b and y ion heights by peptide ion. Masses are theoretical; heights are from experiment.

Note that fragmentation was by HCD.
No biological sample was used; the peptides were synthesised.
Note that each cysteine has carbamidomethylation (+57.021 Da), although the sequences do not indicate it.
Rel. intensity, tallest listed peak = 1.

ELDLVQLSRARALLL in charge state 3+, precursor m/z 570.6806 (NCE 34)
132.102 (0.050) "y1"
243.134 (0.030) "b2"
245.186 (0.040) "y2"
358.161 (0.020) "b3"
450.293 (0.060) "y8++"
506.835 (0.130) "y9++"
570.864 (0.810) "y10++"
620.398 (1.000) "y11++"
656.445 (0.020) "y6"
676.940 (0.390) "y12++"
734.454 (0.910) "y13++"
790.996 (0.050) "y14++"

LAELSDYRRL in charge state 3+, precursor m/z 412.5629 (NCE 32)
185.128 (0.130) "b2"
288.203 (0.030) "y2"
304.187 (0.550) "y4++"
314.171 (0.050) "b3"
361.701 (0.020) "y5++"
405.217 (0.210) "y6++"
461.759 (0.340) "y7++"
526.280 (0.560) "y8++"
552.793 (0.040) "b9++"
561.799 (1.000) "y9++"
607.367 (0.020) "y4"
722.394 (0.010) "y5"
809.426 (0.030) "y6"

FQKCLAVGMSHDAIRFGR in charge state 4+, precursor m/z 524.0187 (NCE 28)
276.134 (0.090) "b2"
339.176 (0.010) "b5++"
353.521 (0.030) "y9+++"
360.219 (0.040) "y6++"
374.694 (0.040) "b6++"
397.201 (0.040) "y10+++"
416.208 (0.140) "y11+++"
417.733 (0.030) "y7++"
424.228 (0.010) "b7++"
449.231 (0.090) "y12+++"
472.910 (0.010) "y13+++"
486.262 (0.070) "y8++"
529.778 (0.240) "y9++"
563.949 (0.030) "y15+++"
564.260 (0.030) "b4"
595.298 (0.160) "y10++"
606.647 (0.240) "y16+++"
623.809 (1.000) "y11++"
673.343 (0.380) "y12++"
677.344 (0.020) "b5"
708.862 (0.150) "y13++"
719.431 (0.020) "y6"
748.381 (0.140) "b6"
765.404 (0.030) "y14++"
845.419 (0.050) "y15++"
847.449 (0.010) "b7"
904.471 (0.010) "b8"

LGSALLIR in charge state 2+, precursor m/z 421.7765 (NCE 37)
171.113 (0.270) "b2"
175.119 (0.460) "y1"
257.689 (0.010) "y4++"
258.145 (0.060) "b3"
288.203 (0.170) "y2"
329.182 (0.170) "b4"
401.287 (0.350) "y3"
442.266 (0.100) "b5"
514.371 (0.400) "y4"
585.408 (0.230) "y5"
672.440 (0.380) "y6"
729.462 (1.000) "y7"